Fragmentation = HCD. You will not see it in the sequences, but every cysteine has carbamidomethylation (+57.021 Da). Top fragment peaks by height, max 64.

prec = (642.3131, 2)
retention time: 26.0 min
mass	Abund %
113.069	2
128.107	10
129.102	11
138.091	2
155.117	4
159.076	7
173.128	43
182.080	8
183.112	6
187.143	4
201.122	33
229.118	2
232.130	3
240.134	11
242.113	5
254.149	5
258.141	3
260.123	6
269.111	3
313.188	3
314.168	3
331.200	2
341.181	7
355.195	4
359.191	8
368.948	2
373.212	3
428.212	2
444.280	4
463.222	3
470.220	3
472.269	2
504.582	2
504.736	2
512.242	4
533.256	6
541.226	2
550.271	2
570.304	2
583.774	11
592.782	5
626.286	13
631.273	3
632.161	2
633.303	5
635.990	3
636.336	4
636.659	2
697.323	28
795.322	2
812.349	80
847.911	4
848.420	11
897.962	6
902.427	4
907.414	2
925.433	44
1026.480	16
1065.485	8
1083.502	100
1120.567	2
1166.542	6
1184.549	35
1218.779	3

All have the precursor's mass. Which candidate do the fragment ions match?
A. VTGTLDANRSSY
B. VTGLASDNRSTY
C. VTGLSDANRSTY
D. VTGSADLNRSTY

A = VTGTLDANRSSY.

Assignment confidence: 99%
Explained peaks: 182.080 y1, 269.111 y2, 512.242 y4, 626.286 y5, 697.323 y6, 812.349 y7, 925.433 y8, 463.222 y8²⁺, 1026.480 y9, 1083.502 y10, 1184.549 y11, 592.782 y11²⁺, 201.122 b2, 258.141 b3, 359.191 b4, 472.269 b5, 795.322 y7-NH3, 907.414 y8-H2O, 504.736 y9-H2O²⁺, 1065.485 y10-H2O, 1166.542 y11-H2O, 583.774 y11-H2O²⁺, 183.112 b2-H2O, 240.134 b3-H2O, 341.181 b4-H2O, 173.128 a2, 444.280 a5, 633.303 prec-H2O²⁺, 159.076 int TG, 229.118 int LD, 242.113 int TGT-H2O, 260.123 int TGT